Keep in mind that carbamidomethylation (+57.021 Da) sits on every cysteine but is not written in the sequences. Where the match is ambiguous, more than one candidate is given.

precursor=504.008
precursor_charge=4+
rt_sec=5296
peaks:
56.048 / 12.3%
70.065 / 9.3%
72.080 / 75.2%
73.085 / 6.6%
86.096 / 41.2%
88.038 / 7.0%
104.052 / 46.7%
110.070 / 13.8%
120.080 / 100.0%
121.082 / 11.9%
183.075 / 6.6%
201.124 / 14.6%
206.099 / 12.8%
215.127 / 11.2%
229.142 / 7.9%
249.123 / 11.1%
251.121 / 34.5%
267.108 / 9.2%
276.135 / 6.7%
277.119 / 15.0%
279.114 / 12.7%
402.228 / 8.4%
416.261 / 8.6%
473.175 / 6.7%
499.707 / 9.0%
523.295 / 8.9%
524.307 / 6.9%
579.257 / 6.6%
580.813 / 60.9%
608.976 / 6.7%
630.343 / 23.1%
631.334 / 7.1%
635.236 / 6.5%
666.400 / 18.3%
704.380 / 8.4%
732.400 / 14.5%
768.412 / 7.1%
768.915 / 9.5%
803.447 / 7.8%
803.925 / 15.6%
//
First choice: MFEAAGFVDIEHHILQR
Chance of being right: 99%
Modifications: none
Chemical formula: C91H137N25O25S
Bonds covered: 8 of 16
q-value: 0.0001
Protein match: Methyltransferase domain-containing protein (menG, I3R1C4)
Order not shown by the fragments: M1-F2, E3-A5, G6-F7, I10-E11, H13-I14, L15-R17
Peak assignments: 72.08 = imm V, 73.09 = imm V+i, 86.10 = imm L/I, 88.04 = imm D, 104.05 = imm M, 110.07 = imm H, 120.08 = imm F, 121.08 = imm F+i, 249.12 = FE-CO internal, 251.12 = a2, 267.11 = EH internal, 276.14 = AGF internal, 277.12 = FE internal, 279.11 = b2, 402.23 = y6^2, 416.26 = y3, 523.30 = y8^2, 580.81 = y9^2, 630.34 = y10^2, 666.40 = y5, 732.40 = y12^2, 803.45 = y6

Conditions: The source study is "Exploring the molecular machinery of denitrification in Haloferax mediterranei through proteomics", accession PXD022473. Sample: Haloferax mediterranei ATCC 33500. Experimental condition: strain: R-4 (ATCC 33500); material: membrane fraction (detergent micelles); genotype: wild type; treatment: anaerobic with 50 mM nitrate (denitrifying); time: 6 days anaerobic incubation; medium: 20% salt water with 0.5% yeast extract; extract: Triton X-100 solubilised membrane proteins; method: reversed-phase peptide LC, positive ESI QTOF, Auto MS/MS. Proteins were digested with trypsin. The technique used to fragment the peptides was CID.